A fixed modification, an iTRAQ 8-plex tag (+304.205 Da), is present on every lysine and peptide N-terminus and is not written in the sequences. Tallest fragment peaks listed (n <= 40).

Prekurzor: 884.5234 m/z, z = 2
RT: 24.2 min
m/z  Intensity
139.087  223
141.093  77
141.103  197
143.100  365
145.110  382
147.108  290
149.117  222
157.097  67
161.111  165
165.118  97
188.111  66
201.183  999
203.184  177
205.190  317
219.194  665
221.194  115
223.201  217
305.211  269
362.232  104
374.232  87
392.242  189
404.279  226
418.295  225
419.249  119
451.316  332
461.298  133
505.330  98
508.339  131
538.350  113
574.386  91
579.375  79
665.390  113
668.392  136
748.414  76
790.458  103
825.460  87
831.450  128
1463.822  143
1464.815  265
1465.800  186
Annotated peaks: 451.316 y1; 305.211 whole tag; 418.295 b1; 508.339 y2; 790.458 b5; 579.375 y3
Top hit: LTGVDISQAAGK
Match confidence: probable
Calculated mass: 1767.0352 Da
Error: -1.7 ppm
Share of listed intensity explained: 14%
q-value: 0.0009
Observed mass: 1767.032 Da
Residues the ladder does not order: T2-D5, I6-A9

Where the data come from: Organism(s): Acanthochromis polyacanthus. Sample details: material: whole brain; time: juvenile, 5 weeks old; extract: protein, tryptic peptides, SCX fractionated; mixed channels: control and elevated CO2 (short-term, long-term, inter-generational) for sensitive and tolerant parental phenotypes. The sample was digested using trypsin. Tandem mass spectra were obtained on Q Exactive HF.